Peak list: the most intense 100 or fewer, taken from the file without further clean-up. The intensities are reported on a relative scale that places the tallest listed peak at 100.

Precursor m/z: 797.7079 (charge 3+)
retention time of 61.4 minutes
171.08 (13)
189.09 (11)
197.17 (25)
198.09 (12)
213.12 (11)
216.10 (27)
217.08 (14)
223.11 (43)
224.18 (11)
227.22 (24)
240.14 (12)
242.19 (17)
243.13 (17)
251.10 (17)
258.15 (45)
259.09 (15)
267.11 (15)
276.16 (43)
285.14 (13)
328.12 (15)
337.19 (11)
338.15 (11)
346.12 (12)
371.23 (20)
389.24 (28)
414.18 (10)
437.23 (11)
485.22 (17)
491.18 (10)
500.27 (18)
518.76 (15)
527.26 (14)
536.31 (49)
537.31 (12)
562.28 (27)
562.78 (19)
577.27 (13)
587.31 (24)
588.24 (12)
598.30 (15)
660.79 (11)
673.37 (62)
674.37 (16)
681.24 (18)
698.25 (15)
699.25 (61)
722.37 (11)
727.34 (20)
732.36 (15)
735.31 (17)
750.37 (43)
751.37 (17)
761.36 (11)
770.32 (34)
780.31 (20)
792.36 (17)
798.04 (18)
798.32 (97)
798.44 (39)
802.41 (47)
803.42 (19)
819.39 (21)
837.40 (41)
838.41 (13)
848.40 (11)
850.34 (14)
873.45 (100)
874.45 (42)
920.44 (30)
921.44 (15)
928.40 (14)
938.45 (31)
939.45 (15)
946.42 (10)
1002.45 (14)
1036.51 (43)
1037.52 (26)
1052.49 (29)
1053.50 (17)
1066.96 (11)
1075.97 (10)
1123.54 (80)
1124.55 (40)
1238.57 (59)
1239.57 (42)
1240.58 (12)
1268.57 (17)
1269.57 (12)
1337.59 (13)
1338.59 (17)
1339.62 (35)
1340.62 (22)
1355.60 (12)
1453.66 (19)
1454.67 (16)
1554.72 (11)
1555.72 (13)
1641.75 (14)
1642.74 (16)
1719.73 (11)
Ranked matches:
- KIEESYSTNTDSYAEHFIEK (0.99)
Theoretical neutral mass: 2390.0914 Da; Precursor mass error: +4.4 ppm; Intensity explained: 77%; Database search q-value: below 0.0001; Protein's organism: Danio rerio
Peak identities:
171.08 int ST-H2O
189.09 int ST
198.09 int TN-H2O
216.10 int TN
217.08 int ES
223.11 int SY-CO
224.18 b2-H2O
242.19 b2
243.13 int IE
251.10 int SY
258.15 y2-H2O
259.09 int EE
267.11 int EH
276.16 y2
285.14 int HF
328.12 int EES-H2O
337.19 y5 2+
338.15 int AEH
346.12 int EES
371.23 b3
389.24 y3
414.18 int EHF
437.23 y7 2+
485.22 int AEHF
500.27 b4
518.76 y8 2+
527.26 int EHFI
536.31 y4
537.31 y4 M+1
562.28 y9 2+
562.78 y9 2+ M+1
577.27 b10 2+
587.31 b5
673.37 y5
674.37 y5 M+1
722.37 a6
727.34 y12 2+
732.36 b6-H2O
750.37 b6
751.37 b6 M+1
802.41 y6
803.42 y6 M+1
819.39 b7-H2O
837.40 b7
838.41 b7 M+1
873.45 y7
874.45 y7 M+1
920.44 b8-H2O
921.44 b8-H2O M+1
928.40 b16 2+
938.45 b8
939.45 b8 M+1
946.42 y16 2+
1036.51 y8
1037.52 y8 M+1
1052.49 b9
1053.50 b9 M+1
1066.96 y18-NH3 2+
1123.54 y9
1124.55 y9 M+1
1238.57 y10
1239.57 y10 M+1
1240.58 a11
1268.57 b11
1269.57 b11 M+1
1337.59 b12-H2O
1338.59 b12-H2O M+1
1339.62 y11
1340.62 y11 M+1
1355.60 b12
1453.66 y12
1454.67 y12 M+1
1554.72 y13
1555.72 y13 M+1
1641.75 y14
1642.74 y14 M+1

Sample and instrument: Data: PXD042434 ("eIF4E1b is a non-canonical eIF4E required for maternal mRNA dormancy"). Source organism: Danio rerio. The study asks how the germline-specific cap-binding protein eIF4E1b stores and represses maternal mRNAs in zebrafish. Interaction partners were identified by anti-GFP immunoprecipitation with mass spectrometry from oocytes and embryos expressing GFP-tagged eIF4E1b or eIF4E1c, with wild-type lysates as bead controls. TMT proteomics of embryo stages and proteomics of mutant gonads were also performed. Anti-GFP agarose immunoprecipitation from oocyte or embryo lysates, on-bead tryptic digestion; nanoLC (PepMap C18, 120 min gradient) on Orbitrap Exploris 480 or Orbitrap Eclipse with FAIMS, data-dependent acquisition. The protein sample was treated with trypsin for digestion. The spectra were recorded with HCD fragmentation.